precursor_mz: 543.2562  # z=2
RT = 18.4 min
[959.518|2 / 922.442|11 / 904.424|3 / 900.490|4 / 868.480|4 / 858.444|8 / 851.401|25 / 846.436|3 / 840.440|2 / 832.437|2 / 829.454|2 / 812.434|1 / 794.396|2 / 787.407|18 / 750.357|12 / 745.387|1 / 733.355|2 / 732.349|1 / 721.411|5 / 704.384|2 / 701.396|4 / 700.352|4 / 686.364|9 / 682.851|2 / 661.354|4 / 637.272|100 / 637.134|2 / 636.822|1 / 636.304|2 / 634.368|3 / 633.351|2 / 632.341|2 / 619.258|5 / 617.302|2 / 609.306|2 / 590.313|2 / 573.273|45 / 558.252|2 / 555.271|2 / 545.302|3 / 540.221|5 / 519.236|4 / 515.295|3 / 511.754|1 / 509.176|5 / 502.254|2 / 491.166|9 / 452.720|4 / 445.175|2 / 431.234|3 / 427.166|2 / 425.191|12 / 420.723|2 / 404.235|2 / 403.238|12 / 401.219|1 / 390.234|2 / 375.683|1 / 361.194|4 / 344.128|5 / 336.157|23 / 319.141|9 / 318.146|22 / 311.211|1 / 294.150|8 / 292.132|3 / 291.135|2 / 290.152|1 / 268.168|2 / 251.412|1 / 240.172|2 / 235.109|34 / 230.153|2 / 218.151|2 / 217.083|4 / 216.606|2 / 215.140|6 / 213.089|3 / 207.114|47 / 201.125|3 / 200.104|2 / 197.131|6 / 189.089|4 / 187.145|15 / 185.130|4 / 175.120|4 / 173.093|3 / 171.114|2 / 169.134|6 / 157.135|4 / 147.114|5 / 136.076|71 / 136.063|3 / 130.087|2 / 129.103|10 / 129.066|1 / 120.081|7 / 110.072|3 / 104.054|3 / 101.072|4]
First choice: YATLPDMM(+15.99)K (confidence 0.95)
Modified residues: oxidation on M8; Elemental formula: C47H76N10O15S2; Calculated mass: 1084.4933 Da; Error: +4.2 ppm; Backbone bonds with an ion: 8 of 8
Ions assigned: 104.05 Imm-M, 129.10 y1-H2O, 130.09 y1-NH3, 136.08 Imm-Y, 147.11 y1, 173.09 int AT, 187.15 int TL-CO, 197.13 int TL-H2O, 207.11 a2, 213.09 int PD, 215.14 int TL, 230.15 y2-CH4SO, 235.11 b2, 294.15 y2, 318.15 b3-H2O, 319.14 y5^2, 336.16 b3, 344.13 int PDM, 361.19 y3-CH4SO, 375.68 y6^2, 425.19 y3, 431.23 b4-H2O, 452.72 y8-H2O^2, 491.17 int PDMM(+15.99), 540.22 y4, 573.27 y5-CH4SO, 619.26 y5-H2O, 637.27 y5, 732.35 y6-H2O, 750.36 y6, 787.41 y7-CH4SO, 851.40 y7, 858.44 y8-CH4SO, 904.42 y8-H2O, 922.44 y8
Probably co-isolated: RQM(+15.99)SVSTFEEITKSEPER (4+, m/z 543.27): 175.12 y1, 401.22 y3, 519.24 b4, 745.39 y6, 846.44 y7, 959.52 y8

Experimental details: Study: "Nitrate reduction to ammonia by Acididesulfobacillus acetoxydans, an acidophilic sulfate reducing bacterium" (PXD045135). Sample species: Acididesulfobacillus acetoxydans. Proteolytic enzyme: trypsin. How were the spectra acquired? On Orbitrap Exploris 480, using HCD.